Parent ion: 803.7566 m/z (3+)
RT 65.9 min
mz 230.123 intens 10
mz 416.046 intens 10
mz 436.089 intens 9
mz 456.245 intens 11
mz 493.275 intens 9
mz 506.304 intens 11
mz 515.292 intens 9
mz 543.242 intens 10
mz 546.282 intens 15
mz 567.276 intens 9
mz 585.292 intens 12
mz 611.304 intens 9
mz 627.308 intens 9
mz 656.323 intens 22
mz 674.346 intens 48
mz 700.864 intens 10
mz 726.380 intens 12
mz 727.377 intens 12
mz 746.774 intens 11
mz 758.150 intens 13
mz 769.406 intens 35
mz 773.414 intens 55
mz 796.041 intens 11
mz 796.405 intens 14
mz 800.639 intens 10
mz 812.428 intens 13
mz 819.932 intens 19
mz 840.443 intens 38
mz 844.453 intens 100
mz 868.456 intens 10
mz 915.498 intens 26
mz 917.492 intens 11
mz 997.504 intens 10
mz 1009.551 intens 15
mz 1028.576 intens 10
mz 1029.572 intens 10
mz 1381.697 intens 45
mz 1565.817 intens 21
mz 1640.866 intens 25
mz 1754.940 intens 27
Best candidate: LAAAEEALAGLQGGELAAVQEQAAK (very likely)
Modifications: none | Calculated monoisotopic mass: 2408.2547 Da | Mass error: -2.8 ppm | Intensity explained: 66% | Bond coverage: 11 of 24 | Organism: Chlamydomonas reinhardtii | Order not shown by the fragments: L1-E5, G10-E15, E21-K25
Peak labels:
mz,ion
456.25,b5
546.28,y5
567.28,b6-H2O
585.29,b6
656.32,b7
674.35,y6
769.41,b8
773.41,y7
812.43,y17-NH3 2+
840.44,b9
844.45,y8
868.46,y18-H2O 2+
915.50,y9
1028.58,y10
1029.57,y10 M+1
1381.70,b15
1565.82,b17
1640.87,y17

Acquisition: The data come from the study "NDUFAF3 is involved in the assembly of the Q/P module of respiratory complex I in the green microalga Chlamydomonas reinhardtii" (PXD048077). This one is from Chlamydomonas reinhardtii. The study asks how mitochondrial complex I, including the ferredoxin bridge and carbonic anhydrase domain, is assembled in Chlamydomonas reinhardtii, focusing on the assembly factor NDUFAF3. Mitochondria from a strain with C-terminally 3xFLAG-tagged NDUFAF3 were used for anti-FLAG immunoprecipitations, compared with wild-type mitochondria. Protein G immunoprecipitations with or without TYKY antibodies were also run, and interacting proteins were identified by mass spectrometry. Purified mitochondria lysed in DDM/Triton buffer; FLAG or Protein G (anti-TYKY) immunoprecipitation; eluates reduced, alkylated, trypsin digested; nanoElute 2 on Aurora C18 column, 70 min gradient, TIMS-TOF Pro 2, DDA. The sample: material: purified mitochondria; extract: immunoprecipitation eluate. enzyme=trypsin. What were the spectra measured on? Q Exactive.